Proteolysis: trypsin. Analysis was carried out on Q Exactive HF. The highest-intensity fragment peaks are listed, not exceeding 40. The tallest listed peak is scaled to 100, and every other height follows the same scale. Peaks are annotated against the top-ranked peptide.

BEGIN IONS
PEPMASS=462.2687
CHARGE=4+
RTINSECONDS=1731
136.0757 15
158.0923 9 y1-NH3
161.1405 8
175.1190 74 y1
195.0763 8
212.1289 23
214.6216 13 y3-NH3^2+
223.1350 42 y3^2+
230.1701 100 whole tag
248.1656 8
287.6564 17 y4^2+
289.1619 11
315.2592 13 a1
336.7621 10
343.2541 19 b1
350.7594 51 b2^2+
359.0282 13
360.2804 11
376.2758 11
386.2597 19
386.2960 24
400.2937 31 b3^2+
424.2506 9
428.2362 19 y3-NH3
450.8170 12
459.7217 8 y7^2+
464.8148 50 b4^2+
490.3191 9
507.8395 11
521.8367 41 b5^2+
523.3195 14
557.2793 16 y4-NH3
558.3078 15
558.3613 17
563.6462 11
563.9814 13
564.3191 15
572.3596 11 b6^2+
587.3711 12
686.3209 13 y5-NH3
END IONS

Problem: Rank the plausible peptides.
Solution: {"[+229.1629]-IK[+229.1629]VENTEENRR": 0.99}

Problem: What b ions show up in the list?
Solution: b1, b2, b3, b4, b5 and b6.

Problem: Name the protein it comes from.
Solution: Fructose-bisphosphate aldolase B (Aldob, Q91Y97), residues 47 to 57.

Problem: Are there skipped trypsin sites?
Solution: Yes; the enzyme missed 2, after K2 and R10.